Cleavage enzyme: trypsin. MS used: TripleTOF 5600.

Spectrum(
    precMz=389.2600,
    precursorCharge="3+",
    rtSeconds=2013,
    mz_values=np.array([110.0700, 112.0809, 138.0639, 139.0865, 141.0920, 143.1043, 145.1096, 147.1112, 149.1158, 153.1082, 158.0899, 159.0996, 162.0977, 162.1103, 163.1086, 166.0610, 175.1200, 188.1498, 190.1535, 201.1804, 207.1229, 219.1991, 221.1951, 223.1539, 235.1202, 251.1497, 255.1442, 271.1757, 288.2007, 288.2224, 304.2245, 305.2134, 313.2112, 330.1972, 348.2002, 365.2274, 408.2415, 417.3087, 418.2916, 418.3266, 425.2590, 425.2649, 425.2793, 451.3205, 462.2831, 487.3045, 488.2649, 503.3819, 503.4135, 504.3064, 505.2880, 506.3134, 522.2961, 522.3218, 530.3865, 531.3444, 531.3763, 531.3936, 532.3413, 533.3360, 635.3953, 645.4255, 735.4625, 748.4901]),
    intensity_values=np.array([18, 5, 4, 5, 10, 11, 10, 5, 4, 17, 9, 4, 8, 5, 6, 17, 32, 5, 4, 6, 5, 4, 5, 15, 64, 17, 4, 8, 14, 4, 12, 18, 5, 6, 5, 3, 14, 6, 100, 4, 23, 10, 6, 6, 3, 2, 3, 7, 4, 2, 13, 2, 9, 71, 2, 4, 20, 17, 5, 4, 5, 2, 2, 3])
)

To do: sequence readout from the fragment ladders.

Precursor record: m/z 389.2600 | charge 3+ | neutral mass 1164.758 Da.

y ions, from the C-terminus, starting at water plus a proton (19.018):
y1 175.1200: +156.1022 = R
y2 288.2007: +113.0807 = L/I
y3 425.2590: +137.0583 = H
y4 522.3218: +97.0628 = P
y5 635.3953: +113.0735 = L/I
y6 748.4901: +113.0948 = L/I
Difference between MH+ and the last y ion: 417.28 = L/I with the terminal +304.21

b series | from N-terminus | start H+ (1.007):
b1 418.2916: +417.2843 = L/I with the terminal +304.21
b2 531.3763: +113.0847 = L/I

With a calculated mass of 1164.765 Da, [iTRAQ8plex]-LLIPHIR is the matched peptide. The ladders do not distinguish L from I.

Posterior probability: 0.99
Labelled peaks: y1 (175.1200), y2 (288.2007), y3 (425.2590), y4 (522.3218), y5 (635.3953), y6 (748.4901), b1 (418.2916), b2 (531.3763), y1-NH3 (158.0899), y2-NH3 (271.1757), y3-NH3 (408.2415), y4-NH3 (505.2880), a2 (503.3819), int HI-CO (223.1539), int HI (251.1497), int IPH (348.2002), imm(H) (110.0700), intact tag (305.2134)